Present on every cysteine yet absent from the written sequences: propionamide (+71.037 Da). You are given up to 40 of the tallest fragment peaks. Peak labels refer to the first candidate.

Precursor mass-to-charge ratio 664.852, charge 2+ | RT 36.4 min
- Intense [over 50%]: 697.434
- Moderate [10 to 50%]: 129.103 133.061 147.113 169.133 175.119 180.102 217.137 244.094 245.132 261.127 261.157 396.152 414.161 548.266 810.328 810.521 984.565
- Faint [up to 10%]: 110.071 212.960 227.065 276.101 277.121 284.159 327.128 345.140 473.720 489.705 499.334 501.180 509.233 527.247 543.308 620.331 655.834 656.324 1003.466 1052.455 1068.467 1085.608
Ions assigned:
175.119 y1
227.065 b2-NH3
244.094 b2
276.101 TC internal
327.128 b3-H2O
345.140 b3
499.334 y4
501.180 b4-H2O
543.308 y9++
697.434 y6
810.521 y7
984.565 y8
1085.608 y9
Top hit: DQTCIPTPVKR (secure, 99%)
Monoisotopic mass: 1327.6918 Da; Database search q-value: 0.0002; Protein match: Dihydropyrimidinase (DPYS, E1BFN6); Species: Bos taurus; Order taken from the database: D1-Q2, P6-T7, P8-K10

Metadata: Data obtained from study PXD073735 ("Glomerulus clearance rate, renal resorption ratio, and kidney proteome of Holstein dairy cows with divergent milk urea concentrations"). The sample comes from Bos taurus. Conditions of this sample: strain: German Holstein; material: kidney cortex and medulla; medium: total mixed ration, 15% crude protein. Protease: trypsin. Data were collected on Q Exactive HF.